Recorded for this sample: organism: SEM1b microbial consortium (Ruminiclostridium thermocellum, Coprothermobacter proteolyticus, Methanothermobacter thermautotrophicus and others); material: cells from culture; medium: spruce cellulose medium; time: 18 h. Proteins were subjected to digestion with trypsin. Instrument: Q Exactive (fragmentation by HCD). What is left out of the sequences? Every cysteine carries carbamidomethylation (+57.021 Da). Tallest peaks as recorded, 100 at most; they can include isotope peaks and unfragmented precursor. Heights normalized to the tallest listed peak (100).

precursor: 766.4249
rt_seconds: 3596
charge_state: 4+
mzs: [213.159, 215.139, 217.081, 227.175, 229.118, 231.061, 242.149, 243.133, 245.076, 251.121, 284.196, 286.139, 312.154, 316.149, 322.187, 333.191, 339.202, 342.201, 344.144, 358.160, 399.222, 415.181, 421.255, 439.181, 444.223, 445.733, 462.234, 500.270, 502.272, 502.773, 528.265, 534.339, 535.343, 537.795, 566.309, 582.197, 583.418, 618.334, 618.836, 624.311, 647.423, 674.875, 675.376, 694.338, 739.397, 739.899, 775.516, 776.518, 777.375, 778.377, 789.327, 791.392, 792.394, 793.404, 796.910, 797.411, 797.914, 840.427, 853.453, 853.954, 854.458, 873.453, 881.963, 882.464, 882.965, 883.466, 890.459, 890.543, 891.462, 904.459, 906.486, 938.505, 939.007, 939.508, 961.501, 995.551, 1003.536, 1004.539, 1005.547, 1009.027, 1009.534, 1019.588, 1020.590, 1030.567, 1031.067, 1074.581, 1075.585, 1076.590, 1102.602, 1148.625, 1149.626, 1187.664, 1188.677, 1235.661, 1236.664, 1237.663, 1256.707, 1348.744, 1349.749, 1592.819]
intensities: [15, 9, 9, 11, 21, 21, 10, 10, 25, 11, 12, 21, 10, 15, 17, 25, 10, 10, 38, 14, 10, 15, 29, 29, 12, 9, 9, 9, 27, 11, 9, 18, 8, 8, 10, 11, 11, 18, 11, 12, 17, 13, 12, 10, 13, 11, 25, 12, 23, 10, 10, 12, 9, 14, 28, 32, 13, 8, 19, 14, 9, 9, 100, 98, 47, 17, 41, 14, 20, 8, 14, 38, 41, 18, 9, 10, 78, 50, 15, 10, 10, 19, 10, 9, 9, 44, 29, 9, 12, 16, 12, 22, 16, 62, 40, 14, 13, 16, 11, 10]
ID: YKELQDIIAILGLDELSEEDKLIVFR, firm
Calculated monoisotopic mass: 3061.6587 Da
Mass error: +3.8 ppm
Matched intensity: 80%
Protein's organism: Acetivibrio thermocellus
Residues whose order the peaks leave open: Y1-D6, F25-R26
Fragment assignments: int. IV (213.159); int. EL-CO (215.139); int. SE (217.081); int. II (227.175); int. DI (229.118); int. LQ (242.149); int. EL (243.133); int. DE (245.076); int. ILG (284.196); int. GLD (286.139); y2 (322.187); int. DII (342.201); int. LDE (358.160); int. LGLD (399.222); int. GLDE (415.181); y3 (421.255); b7++ (445.733); b8++ (502.272); b8++ iso1 (502.773); y4 (534.339); y4 iso1 (535.343); b9++ (537.795); y9-NH3++ (566.309); y10++ (618.334); y10++ iso1 (618.836); y5 (647.423); y11++ (674.875); y11++ iso1 (675.376); y12++ (739.397); y12++ iso1 (739.899); y6 (775.516); y6 iso1 (776.518); b6 (777.375); b6 iso1 (778.377); y13++ (796.910); y13++ iso1 (797.411); y13++ iso2 (797.914); y14++ (853.453); y14++ iso1 (853.954); y14++ iso2 (854.458); y15-NH3++ (873.453); y15++ (881.963); y15++ iso1 (882.464); y15++ iso2 (882.965); y15++ iso3 (883.466); b7 (890.459); y7 (890.543); b7 iso1 (891.462); y16++ (938.505); y16++ iso1 (939.007); y16++ iso2 (939.508); b8 (1003.536); b8 iso1 (1004.539); b8 iso2 (1005.547); y8 (1019.588); y8 iso1 (1020.590); y18++ (1030.567); y18++ iso1 (1031.067); b9 (1074.581); b9 iso1 (1075.585); b9 iso2 (1076.590); y9 (1148.625); y9 iso1 (1149.626); b10 (1187.664); b10 iso1 (1188.677); y10 (1235.661); y10 iso1 (1236.664); y10 iso2 (1237.663); y11 (1348.744); y11 iso1 (1349.749); y13 (1592.819)